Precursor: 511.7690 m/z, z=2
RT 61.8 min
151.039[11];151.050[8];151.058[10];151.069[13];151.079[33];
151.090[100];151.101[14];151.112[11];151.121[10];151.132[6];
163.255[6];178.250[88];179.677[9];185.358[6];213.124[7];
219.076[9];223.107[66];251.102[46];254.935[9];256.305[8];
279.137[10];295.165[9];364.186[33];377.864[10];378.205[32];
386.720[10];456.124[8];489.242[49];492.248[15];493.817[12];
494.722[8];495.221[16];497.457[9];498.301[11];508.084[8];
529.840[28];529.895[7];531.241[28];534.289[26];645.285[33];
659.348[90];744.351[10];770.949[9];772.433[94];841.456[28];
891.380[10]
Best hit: SYIGLGHIY - confident
Elemental formula: C49H71N11O13
Backbone bonds with an ion: 5 of 8
Precursor neutral mass: 1021.523 Da
Fragment assignments:
151.039[11] [n/a];151.050[8] [n/a];151.058[10] [n/a];151.069[13] [n/a];151.079[33] [n/a];
151.090[100] [n/a];151.101[14] [n/a];151.112[11] [n/a];151.121[10] [n/a];151.132[6] [n/a];
163.255[6] [n/a];178.250[88] [n/a];179.677[9] [n/a];185.358[6] [n/a];213.124[7] [n/a];
219.076[9] [n/a];223.107[66] [a2];251.102[46] [b2];254.935[9] [n/a];256.305[8] [n/a];
279.137[10] [n/a];295.165[9] [y2];364.186[33] [b3];377.864[10] [n/a];378.205[32] [n/a];
386.720[10] [y7^2+];456.124[8] [n/a];489.242[49] [y4];492.248[15] [n/a];493.817[12] [n/a];
494.722[8] [n/a];495.221[16] [n/a];497.457[9] [n/a];498.301[11] [n/a];508.084[8] [n/a];
529.840[28] [n/a];529.895[7] [n/a];531.241[28] [n/a];534.289[26] [b5];645.285[33] [n/a];
659.348[90] [y6];744.351[10] [n/a];770.949[9] [n/a];772.433[94] [y7];841.456[28] [b8];
891.380[10] [n/a]

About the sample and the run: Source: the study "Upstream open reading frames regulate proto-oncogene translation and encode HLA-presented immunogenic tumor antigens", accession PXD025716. The origin of the sample is Homo sapiens. Sample details: material: CD34-enriched hematopoietic progenitor cells from mobilized blood; clinical group: benign (no hematological malignancy); extract: HLA class I peptides (W6/32 immunoaffinity); method: nano-LC-MS/MS, Orbitrap Fusion Lumos, CID, positive. Measurement was carried out with no protease digestion. The method of fragmentation was CID.